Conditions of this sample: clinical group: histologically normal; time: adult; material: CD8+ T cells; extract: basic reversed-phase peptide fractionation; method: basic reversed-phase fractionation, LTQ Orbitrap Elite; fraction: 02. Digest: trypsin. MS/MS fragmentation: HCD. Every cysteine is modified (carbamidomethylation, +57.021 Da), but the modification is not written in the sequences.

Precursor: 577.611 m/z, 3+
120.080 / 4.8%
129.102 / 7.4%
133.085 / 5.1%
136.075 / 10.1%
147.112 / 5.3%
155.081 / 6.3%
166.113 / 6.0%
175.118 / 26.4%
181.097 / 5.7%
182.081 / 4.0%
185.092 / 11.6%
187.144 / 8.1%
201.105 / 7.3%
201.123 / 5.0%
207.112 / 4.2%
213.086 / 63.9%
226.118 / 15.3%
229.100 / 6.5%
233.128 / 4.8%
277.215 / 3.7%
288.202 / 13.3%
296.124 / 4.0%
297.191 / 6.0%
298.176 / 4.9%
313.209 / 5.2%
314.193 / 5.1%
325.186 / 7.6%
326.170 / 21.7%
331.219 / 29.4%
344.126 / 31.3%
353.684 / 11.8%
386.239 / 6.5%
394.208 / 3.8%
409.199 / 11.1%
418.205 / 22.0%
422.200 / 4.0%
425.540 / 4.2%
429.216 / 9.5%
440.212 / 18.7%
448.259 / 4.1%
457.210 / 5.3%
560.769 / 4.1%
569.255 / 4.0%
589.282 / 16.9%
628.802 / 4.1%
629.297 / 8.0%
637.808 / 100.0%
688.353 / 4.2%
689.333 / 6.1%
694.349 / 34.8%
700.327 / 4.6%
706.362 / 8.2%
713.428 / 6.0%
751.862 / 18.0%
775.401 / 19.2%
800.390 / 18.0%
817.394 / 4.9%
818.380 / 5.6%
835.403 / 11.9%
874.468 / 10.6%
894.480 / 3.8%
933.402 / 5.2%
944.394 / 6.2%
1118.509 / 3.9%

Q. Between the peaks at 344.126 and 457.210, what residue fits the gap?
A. The spacing comes out at 113.084. That corresponds to leucine or isoleucine (L/I), residue mass 113.084.

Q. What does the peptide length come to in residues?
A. 15 residues in total.

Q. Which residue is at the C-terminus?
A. Arginine, written R.

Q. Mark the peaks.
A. 175.118 [y(1)], 331.219 [y(2)], 166.113 [y(2)²⁺], 706.362 [y(5)], 353.684 [y(5)²⁺], 835.403 [y(6)], 418.205 [y(6)²⁺], 560.769 [y(9)²⁺], 589.282 [y(10)²⁺], 637.808 [y(11)²⁺], 694.349 [y(12)²⁺], 751.862 [y(13)²⁺], 800.390 [y(14)²⁺], 229.100 [b(2)], 344.126 [b(3)], 457.210 [b(4)], 313.209 [y(2)-H2O], 314.193 [y(2)-NH3], 429.216 [y(3)-NH3], 688.353 [y(5)-H2O], 689.333 [y(5)-NH3], 817.394 [y(6)-H2O], 818.380 [y(6)-NH3], 409.199 [y(6)-H2O²⁺], 933.402 [y(7)-NH3], 628.802 [y(11)-H2O²⁺], 629.297 [y(11)-NH3²⁺], 201.105 [a(2)], 155.081 [PG internal], 185.092 [PD-CO internal], 213.086 [PD internal], 226.118 [PGA internal], 325.186 [PGAV internal], 326.170 [PDL internal], 440.212 [PGAVD internal], 569.255 [PGAVDE internal], 136.075 [imm. Y]

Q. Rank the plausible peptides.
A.
* MPDLPGAVDEPYDRR - 99%

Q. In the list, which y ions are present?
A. y1, y2, y5, y6, y9, y10, y11, y12, y13 and y14.

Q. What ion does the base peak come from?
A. m/z 637.808, ion y(11)²⁺, the last 11 residues (PGAVDEPYDRR), charge 2+.

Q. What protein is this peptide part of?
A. Kynurenine--oxoglutarate transaminase 1 (KYAT1, Q16773), residues 351 to 365.